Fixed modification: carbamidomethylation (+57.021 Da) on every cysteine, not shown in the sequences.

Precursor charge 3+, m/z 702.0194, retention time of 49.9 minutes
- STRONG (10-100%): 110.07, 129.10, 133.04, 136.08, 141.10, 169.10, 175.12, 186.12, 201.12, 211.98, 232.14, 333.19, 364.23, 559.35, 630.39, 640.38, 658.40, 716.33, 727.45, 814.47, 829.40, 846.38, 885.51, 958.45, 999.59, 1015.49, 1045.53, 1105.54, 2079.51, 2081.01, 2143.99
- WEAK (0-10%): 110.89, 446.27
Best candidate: LSREDDLETCASPALLTGR
Conf.: 99%
Chemical formula: C86H146N26O33S
Precursor error: +4.6 ppm
Share of listed intensity explained: 68%
Backbone bonds with an ion: 14 of 18
Observed mass: 2103.036 Da
Fragment ions:
727.45 y7
814.47 y8
885.51 y9
958.45 b8
829.40 b7
364.23 y7^2
716.33 b6
559.35 y5
169.10 int. PA
630.39 y6
175.12 y1
232.14 y2
1045.53 y10
141.10 int. PA-28
333.19 y3
133.04 C(cam) immonium
201.12 b2
446.27 y4

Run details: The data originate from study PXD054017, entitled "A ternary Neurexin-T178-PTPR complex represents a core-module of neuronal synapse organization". The study covers Mus musculus and Rattus norvegicus. Protease for the digest: trypsin.